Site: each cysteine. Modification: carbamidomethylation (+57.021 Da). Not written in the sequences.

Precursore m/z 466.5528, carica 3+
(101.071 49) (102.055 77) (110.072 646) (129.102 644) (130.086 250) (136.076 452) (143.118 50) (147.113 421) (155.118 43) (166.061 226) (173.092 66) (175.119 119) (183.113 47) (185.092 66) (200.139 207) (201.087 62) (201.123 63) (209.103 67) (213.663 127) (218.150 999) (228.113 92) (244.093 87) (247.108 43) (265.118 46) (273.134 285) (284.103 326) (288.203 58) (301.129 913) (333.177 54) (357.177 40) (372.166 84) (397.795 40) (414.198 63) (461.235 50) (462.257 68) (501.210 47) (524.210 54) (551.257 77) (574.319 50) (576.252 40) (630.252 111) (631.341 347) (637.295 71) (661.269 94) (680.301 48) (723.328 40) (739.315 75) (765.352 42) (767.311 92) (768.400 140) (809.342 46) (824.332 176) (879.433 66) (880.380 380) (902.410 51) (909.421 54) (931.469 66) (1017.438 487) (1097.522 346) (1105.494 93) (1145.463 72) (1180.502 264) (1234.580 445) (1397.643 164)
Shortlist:
1. YHAEEHGLQDAK [99%]
Modified residues: none; Molecular formula: C60H88N18O21; Precursor error: -0.4 ppm; Explained intensity: 72%; Cleavages seen: 11 of 11; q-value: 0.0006
Peak identities:
ion	m/z
Q immonium	101.071
E immonium	102.055
H immonium	110.072
y1-H2O	129.102
y1-NH3	130.086
Y immonium	136.076
y1	147.113
internal AE-CO	173.092
y2-H2O	200.139
internal AE	201.087
y2-NH3	201.123
internal HA	209.103
y2	218.150
internal QD	244.093
a2	273.134
b2	301.129
y3	333.177
internal LQD	357.177
b3	372.166
internal GLQD	414.198
y4	461.235
b4	501.210
y5	574.319
b5	630.252
y6	631.341
a6	739.315
b6	767.311
y7	768.400
b7	824.332
y8-H2O	879.433
y10	1097.522
b10	1180.502
y11	1234.580
p	1397.643

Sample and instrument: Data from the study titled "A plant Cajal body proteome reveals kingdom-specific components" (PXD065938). The sample analysed here came from Nicotiana benthamiana. The sample: material: leaf; extract: streptavidin-enriched biotinylated proteins; treatment: biotin labelling; method: Q Exactive HF, top7; pooled peak list. For digestion, trypsin was used. The peak lists were processed by MaxQuant, which moves fragments of known charge to their 1+ m/z.